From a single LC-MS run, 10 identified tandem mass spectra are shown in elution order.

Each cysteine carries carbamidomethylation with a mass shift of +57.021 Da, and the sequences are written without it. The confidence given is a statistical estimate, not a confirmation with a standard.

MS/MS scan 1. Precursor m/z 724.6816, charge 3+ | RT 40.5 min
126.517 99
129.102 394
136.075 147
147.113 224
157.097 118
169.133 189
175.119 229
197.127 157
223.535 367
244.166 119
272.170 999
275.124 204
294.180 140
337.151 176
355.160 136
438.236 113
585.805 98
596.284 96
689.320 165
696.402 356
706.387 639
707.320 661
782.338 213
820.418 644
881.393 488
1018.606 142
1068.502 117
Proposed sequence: HHMTTVIPSSTVVSDQSSMK
Certainty: 90%
Not ruled out: none found
Calculated monoisotopic mass: 2171.0351 Da
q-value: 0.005
Protein: Outer kinetochore KNL1 complex subunit KNL1 (Knl1, Q66JQ7)
Fragment assignments: y1-H2O+ 129.102, y1+ 147.113, b2+ 275.124, b6-H2O+ 689.320, b6+ 707.320, y7+ 782.338, b7+ 820.418, y8+ 881.393

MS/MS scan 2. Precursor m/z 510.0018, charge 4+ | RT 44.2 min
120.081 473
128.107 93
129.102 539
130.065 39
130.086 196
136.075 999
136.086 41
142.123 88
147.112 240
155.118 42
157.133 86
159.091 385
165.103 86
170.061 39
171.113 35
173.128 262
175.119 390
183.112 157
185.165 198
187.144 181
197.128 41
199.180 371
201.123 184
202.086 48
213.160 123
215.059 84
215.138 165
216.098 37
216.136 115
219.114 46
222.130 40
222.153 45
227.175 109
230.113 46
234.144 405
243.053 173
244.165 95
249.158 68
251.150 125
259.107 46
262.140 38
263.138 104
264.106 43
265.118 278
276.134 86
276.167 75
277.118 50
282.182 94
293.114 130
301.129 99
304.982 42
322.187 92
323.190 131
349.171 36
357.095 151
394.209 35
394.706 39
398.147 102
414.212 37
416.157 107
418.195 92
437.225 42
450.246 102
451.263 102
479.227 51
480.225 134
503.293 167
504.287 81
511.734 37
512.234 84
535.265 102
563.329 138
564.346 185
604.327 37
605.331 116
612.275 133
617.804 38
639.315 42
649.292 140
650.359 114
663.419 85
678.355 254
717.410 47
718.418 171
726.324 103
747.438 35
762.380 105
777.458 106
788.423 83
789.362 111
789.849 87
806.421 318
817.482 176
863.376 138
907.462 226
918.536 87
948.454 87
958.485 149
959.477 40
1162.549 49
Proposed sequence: ILAGDRPDNHWLHYDSK
Certainty: 99%
Not ruled out: none found
Calculated monoisotopic mass: 2035.9864 Da
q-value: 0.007
Protein: Proteasome activator complex subunit 4 (Psme4, Q5SSW2)
Fragment assignments: y1-H2O+ 129.102, y1-NH3+ 130.086, immonium Y 136.075, y1+ 147.112, immonium W 159.091, a2+ 199.180, y2-H2O+ 216.136, b2+ 227.175, y2+ 234.144, y3+ 349.171, int(LHY) 414.212, int(HYD) 416.157, y4+ 512.234, y5+ 649.292, y6+ 762.380, y7+ 948.454

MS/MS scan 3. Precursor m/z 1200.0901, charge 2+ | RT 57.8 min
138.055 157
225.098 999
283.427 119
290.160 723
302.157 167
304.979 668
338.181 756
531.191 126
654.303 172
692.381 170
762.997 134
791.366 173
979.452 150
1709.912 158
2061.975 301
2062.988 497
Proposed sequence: HSLPSGLGLSETQITSHGFDSTK
Certainty: 90%
Not ruled out: none found
Calculated monoisotopic mass: 2398.1765 Da
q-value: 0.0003
Protein: Arfaptin-1 (Arfip1, G5E8V9)
Fragment assignments: b2+ 225.098, b3+ 338.181, y6+ 654.303, b7+ 692.381, y7+ 791.366, y9+ 979.452, y20+ 2061.975, y20+ 13C 2062.988

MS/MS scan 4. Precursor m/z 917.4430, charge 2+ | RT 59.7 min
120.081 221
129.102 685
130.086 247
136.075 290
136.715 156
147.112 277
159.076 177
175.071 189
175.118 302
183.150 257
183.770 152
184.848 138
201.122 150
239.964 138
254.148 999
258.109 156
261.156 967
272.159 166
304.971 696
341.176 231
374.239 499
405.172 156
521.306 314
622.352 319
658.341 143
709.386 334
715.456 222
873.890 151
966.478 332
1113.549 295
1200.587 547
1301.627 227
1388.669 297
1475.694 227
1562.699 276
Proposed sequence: GTLSSSTSFEQSTFLNK
Certainty: 99%
Not ruled out: none found
Calculated monoisotopic mass: 1832.8792 Da
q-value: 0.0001
Protein: Ligand-dependent nuclear receptor-interacting factor 1 (Lrif1, Q8CDD9)
Fragment assignments: immonium F 120.081, y1-H2O+ 129.102, y1-NH3+ 130.086, y1+ 147.112, b2+ 159.076, int(SS) 175.071, int(LS) 201.122, b3-H2O+ 254.148, int(EQ) 258.109, y2+ 261.156, b3+ 272.159, b4-H2O+ 341.176, y3+ 374.239, int(FEQ) 405.172, y4+ 521.306, y5+ 622.352, y6+ 709.386, y8+ 966.478, y9+ 1113.549, y10+ 1200.587, y11+ 1301.627, y12+ 1388.669, y13+ 1475.694

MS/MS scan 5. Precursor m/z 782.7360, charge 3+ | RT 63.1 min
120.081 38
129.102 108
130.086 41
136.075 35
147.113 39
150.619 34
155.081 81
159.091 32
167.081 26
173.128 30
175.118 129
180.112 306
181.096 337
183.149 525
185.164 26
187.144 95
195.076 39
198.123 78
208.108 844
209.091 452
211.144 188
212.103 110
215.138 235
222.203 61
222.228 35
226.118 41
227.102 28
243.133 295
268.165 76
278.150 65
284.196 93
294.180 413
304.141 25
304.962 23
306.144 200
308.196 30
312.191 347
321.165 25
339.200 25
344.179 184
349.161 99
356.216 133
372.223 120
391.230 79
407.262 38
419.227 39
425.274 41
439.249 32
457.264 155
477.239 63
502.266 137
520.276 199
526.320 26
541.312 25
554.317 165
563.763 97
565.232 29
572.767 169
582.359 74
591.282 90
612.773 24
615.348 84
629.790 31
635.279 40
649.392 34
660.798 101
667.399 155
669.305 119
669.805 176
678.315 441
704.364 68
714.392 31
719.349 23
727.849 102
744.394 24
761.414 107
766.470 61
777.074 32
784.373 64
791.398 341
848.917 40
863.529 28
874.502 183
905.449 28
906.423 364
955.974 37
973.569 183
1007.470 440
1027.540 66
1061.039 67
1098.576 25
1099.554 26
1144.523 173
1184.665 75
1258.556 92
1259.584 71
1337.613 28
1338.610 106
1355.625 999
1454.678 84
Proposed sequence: QPPLTLELVPNHTDSLNSSQR
Certainty: 99%
Not ruled out: none found
Calculated monoisotopic mass: 2345.1975 Da
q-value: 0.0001
Protein: Ral GTPase-activating protein subunit beta (Ralgapb, Q8BQZ4)
Fragment assignments: y1+ 175.118, int(PL-CO) 183.149, int(LT-CO) 187.144, a2+ 198.123, b2-H2O+ 208.108, b2-NH3+ 209.091, int(PL) 211.144, int(PN) 212.103, int(LT) 215.138, b2+ 226.118, int(LE) 243.133, int(PLT-H2O) 294.180, b3-NH3+ 306.144, int(PPL) 308.196, int(PLT) 312.191, int(TLE) 344.179, int(PNH) 349.161, int(LEL) 356.216, b4-NH3+ 419.227, int(PLTL) 425.274, int(ELVP) 439.249, int(LTLE) 457.264, y4+ 477.239, b5-NH3+ 520.276, int(PLTLE) 554.317, y10-H2O++ 563.763, int(PNHTD) 565.232, y10++ 572.767, y5+ 591.282, y11++ 629.790, int(PLTLEL) 667.399, y12-H2O++ 669.305, y12-NH3++ 669.805, y12++ 678.315, y6+ 704.364, y13++ 727.849, b7-H2O+ 761.414, y7+ 791.398, y15++ 848.917, b8-H2O+ 874.502, y16++ 905.449, y8+ 906.423, y17++ 955.974, b9-H2O+ 973.569, y9+ 1007.470, y19++ 1061.039, y10+ 1144.523, b11-H2O+ 1184.665, y12-H2O+ 1337.613, y12+ 1355.625, y13+ 1454.678

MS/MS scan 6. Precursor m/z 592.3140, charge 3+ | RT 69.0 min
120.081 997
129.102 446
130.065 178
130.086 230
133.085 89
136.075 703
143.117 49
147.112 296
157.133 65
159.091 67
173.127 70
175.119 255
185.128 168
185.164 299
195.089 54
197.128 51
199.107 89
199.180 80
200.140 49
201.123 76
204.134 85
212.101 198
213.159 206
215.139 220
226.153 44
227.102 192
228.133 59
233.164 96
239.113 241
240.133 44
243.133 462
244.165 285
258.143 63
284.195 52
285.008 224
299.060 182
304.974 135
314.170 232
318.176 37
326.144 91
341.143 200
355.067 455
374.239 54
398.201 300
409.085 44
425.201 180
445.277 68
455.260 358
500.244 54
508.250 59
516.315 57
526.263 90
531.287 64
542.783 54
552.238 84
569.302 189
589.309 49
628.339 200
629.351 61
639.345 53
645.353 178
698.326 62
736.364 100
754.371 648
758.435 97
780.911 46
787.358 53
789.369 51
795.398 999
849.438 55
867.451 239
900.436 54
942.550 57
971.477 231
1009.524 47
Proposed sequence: THSSLLDLIPENPNPK
Certainty: 99%
Not ruled out: none found
Calculated monoisotopic mass: 1773.9261 Da
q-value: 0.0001
Protein: E3 ubiquitin-protein ligase UBR3 (Ubr3, Q5U430)
Fragment assignments: y1-H2O+ 129.102, y1-NH3+ 130.086, y1+ 147.112, y2-H2O+ 226.153, y4++ 228.133, b2+ 239.113, y2+ 244.165, b3+ 326.144, int(PEN) 341.143, y7++ 398.201, y4+ 455.260, b5-H2O+ 508.250, b5+ 526.263, int(PENPN) 552.238, y5+ 569.302, b6+ 639.345, b7-H2O+ 736.364, b7+ 754.371, y7+ 795.398, b8-H2O+ 849.438, b8+ 867.451

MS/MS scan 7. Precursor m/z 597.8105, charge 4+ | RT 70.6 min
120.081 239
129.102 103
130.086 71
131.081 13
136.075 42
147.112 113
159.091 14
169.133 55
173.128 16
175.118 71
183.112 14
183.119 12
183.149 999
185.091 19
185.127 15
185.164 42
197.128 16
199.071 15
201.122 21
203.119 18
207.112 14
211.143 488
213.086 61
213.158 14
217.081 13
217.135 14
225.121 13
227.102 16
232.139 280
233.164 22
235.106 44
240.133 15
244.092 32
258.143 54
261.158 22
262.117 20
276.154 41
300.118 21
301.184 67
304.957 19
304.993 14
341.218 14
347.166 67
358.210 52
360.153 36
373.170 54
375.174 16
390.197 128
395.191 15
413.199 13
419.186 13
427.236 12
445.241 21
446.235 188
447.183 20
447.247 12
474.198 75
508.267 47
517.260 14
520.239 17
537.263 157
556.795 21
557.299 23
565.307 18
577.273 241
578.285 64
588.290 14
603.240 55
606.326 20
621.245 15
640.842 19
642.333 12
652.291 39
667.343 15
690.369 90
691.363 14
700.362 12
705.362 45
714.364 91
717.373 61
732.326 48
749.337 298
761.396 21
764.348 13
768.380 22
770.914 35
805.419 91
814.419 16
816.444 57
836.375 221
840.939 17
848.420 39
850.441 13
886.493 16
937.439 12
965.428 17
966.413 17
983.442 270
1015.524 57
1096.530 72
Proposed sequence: VLQHSLAHEPVSELSALMVDGR
Certainty: 99%
Not ruled out: none found
Calculated monoisotopic mass: 2387.2267 Da
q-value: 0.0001
Protein: Tetratricopeptide repeat protein 21B (Ttc21b, Q0HA38)
Fragment assignments: y1+ 175.118, a2+ 185.164, b2+ 213.158, y2+ 232.139, b3+ 341.218, y3+ 347.166, int(EPVS) 413.199, y4+ 446.235, b9++ 508.267, y10-NH3++ 537.263, b10++ 556.795, b10++ 13C 557.299, b5+ 565.307, y5+ 577.273, b11++ 606.326, b12-H2O++ 640.842, b13-H2O++ 705.362, b13++ 714.364, y7+ 761.396, b14++ 770.914, b15-H2O++ 805.419, b15++ 814.419, b16-H2O++ 840.939, y8+ 848.420, b8+ 886.493, b9+ 1015.524
Further peaks fit a co-eluting peptide: ESHSILTPLVSLDTPGK/3 at m/z 598.66, with y1+ 147.112, b2+ 217.081, y3+ 301.184, y5+ 517.260, y7+ 717.373, b7+ 768.380, y8+ 816.444

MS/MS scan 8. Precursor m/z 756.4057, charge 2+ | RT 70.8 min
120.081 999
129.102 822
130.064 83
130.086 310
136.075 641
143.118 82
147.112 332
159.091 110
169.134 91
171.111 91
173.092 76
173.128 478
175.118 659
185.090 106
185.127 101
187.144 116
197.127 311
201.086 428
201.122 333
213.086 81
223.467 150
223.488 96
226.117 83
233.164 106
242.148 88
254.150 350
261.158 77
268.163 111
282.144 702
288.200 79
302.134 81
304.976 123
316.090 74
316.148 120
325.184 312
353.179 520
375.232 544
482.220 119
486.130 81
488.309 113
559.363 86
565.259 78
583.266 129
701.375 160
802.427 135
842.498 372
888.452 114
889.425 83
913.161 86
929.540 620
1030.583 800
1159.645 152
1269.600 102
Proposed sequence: (pyro)-QGLAETSSPVAISLR
Certainty: 99%
Not ruled out: none found
Calculated monoisotopic mass: 1510.7991 Da
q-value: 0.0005
Protein: Pericentriolar material 1 protein (Pcm1, Q9R0L6)
Fragment assignments: y1+ 175.118, int(GLA) 242.148, a3+ 254.150, int(PVA) 268.163, b3+ 282.144, y2+ 288.200, int(AET) 302.134, a4+ 325.184, b4+ 353.179, y3+ 375.232, b5+ 482.220, y4+ 488.309, y5+ 559.363, b6-H2O+ 565.259, b6+ 583.266, y8+ 842.498, y9+ 929.540, y10+ 1030.583, y11+ 1159.645

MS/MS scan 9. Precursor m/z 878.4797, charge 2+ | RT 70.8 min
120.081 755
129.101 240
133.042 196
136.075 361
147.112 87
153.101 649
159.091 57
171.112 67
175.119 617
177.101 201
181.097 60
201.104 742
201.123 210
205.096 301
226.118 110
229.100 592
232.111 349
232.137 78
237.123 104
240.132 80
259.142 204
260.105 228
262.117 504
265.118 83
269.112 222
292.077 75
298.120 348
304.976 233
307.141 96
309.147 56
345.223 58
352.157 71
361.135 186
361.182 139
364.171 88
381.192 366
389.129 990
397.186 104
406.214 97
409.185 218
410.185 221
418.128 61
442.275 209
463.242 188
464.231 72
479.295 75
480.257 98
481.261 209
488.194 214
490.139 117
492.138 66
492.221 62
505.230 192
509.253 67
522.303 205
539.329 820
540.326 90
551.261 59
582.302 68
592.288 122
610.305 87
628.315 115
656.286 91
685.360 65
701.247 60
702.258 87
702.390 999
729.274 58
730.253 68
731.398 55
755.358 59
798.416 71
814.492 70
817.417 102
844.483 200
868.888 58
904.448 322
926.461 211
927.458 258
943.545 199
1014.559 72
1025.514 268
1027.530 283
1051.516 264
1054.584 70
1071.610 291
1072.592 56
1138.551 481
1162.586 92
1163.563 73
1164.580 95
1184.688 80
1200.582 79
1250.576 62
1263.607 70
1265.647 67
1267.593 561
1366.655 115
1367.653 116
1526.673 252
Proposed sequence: VAADSQLQVILITNDR
Certainty: 90%
Not ruled out: none found
Calculated monoisotopic mass: 1754.9527 Da
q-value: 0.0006
Protein: Exosome complex exonuclease RRP44 (Dis3, Q9CSH3)
Fragment assignments: b2-H2O+ 153.101, b2+ 171.112, y1+ 175.119, y4+ 505.230, b7+ 685.360, y6+ 731.398, y7+ 844.483, y8+ 943.545, y9-NH3+ 1054.584, y9+ 1071.610, y10+ 1184.688

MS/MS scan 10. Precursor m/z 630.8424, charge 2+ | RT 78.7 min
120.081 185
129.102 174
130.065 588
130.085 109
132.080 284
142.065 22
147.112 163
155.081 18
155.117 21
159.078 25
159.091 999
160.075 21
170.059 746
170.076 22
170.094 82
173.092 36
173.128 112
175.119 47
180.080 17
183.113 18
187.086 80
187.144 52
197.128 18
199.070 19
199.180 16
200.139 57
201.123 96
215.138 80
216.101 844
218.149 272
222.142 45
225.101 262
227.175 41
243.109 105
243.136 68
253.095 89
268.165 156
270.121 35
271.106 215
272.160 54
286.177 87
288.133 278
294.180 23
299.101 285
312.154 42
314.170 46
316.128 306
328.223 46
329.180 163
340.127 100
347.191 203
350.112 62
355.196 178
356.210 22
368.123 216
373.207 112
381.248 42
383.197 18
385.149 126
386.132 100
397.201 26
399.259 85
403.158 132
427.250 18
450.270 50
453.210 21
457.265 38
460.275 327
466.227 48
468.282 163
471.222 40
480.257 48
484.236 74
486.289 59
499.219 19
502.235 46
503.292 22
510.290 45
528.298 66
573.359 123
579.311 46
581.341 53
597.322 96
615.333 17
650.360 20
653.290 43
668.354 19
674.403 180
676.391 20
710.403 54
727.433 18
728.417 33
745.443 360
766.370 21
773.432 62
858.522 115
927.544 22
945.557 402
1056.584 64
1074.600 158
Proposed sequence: WESIATILEAK
Certainty: 99%
Not ruled out: none found
Calculated monoisotopic mass: 1259.6762 Da
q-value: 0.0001
Protein: Chromosome-associated kinesin KIF4 (Kif4, P33174)
Fragment assignments: y1-H2O+ 129.102, y1-NH3+ 130.085, y1+ 147.112, immonium W 159.091, y2-H2O+ 200.139, y2-NH3+ 201.123, y2+ 218.149, int(IAT-H2O) 268.165, int(SIA) 272.160, int(IAT) 286.177, a2+ 288.133, int(LEA) 314.170, b2+ 316.128, int(TIL) 328.223, y3-H2O+ 329.180, y3+ 347.191, int(SIAT) 373.207, b3-H2O+ 385.149, int(IATI) 399.259, b3+ 403.158, int(ILEA) 427.250, int(TILE) 457.265, y4+ 460.275, y5+ 573.359, y6+ 674.403, y7-H2O+ 727.433, y7-NH3+ 728.417, y7+ 745.443, y8+ 858.522, y9-H2O+ 927.544, y9+ 945.557, y10-H2O+ 1056.584, y10+ 1074.600

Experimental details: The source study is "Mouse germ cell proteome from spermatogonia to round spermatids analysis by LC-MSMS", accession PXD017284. The biological material was derived from Mus musculus. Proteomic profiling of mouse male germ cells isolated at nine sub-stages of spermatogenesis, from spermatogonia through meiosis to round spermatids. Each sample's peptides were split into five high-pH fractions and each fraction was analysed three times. The peptides come from proteins digested with trypsin. Peptides were fragmented with HCD and the spectra were recorded on Q Exactive HF.